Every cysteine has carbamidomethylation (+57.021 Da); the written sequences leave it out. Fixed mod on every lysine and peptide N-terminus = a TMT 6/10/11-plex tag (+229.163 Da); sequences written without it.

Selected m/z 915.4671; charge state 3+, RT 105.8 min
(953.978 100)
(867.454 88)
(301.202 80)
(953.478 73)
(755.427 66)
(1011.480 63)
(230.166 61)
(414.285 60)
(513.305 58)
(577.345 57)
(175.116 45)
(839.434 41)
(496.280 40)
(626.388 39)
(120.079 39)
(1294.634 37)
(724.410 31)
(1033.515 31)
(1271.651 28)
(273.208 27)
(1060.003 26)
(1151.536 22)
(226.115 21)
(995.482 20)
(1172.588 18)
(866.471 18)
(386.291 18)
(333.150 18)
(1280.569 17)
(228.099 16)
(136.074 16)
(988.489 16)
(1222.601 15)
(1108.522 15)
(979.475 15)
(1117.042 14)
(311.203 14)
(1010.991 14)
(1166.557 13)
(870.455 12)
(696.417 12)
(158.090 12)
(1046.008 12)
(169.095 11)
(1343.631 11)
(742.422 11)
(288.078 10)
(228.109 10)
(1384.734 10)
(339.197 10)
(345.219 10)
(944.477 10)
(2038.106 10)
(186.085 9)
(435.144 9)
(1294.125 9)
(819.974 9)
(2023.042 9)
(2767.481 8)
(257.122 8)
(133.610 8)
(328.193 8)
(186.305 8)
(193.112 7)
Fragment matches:
- y1, 175.116
- y3, 345.219
- y5, 513.305
- y6, 626.388
- y7, 755.427
- y8, 870.455
- y9, 1033.515
- y15^2, 867.454
- y17^2, 953.478
- y18^2, 1010.991
- y21^2, 1222.601
- b1, 301.202
- b2, 414.285
- b3, 577.345
- b4, 724.410
- b5, 839.434
- b7, 1011.480
- b10, 1343.631
- b15^2, 995.482
- b16^2, 1060.003
- y1-NH3, 158.090
- y3-NH3, 328.193
- y5-NH3, 496.280
- y10-NH3, 1172.588
- y11-NH3, 1271.651
- y12-NH3, 1384.734
- y17-H2O^2, 944.477
- a1, 273.208
- a2, 386.291
- a4, 696.417
- PA internal, 169.095
- GQ internal, 186.085
- PAG internal, 226.115
- DGD internal, 288.078
- FGQ internal, 333.150
- IPAG internal, 339.197
- FDGD internal, 435.144
- imm(F), 120.079
- imm(Y), 136.074
- intact tag, 230.166
- y17^2 iso1, 953.978
Best candidate: AIYFDGDFGQIVRYDEIPAGLR (prob. 99%)
Chemical formula: C124[13C]4H191N30[15N]O36; Intensity explained: 81%; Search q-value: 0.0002; Observed mass: 2743.379 Da; Order taken from the database: G6-D7, F8-Q10, I11-R13, P18-A19, G20-L21

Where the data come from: Species: Mus musculus. Recorded for this sample: run type: fraction series; material: striatum; mixed conditions: vehicle + L-dopa and sitagliptin + L-dopa; fraction: fraction 07. Protein cleavage by trypsin. MS2 spectra: HCD, acquired on Orbitrap Exploris 240.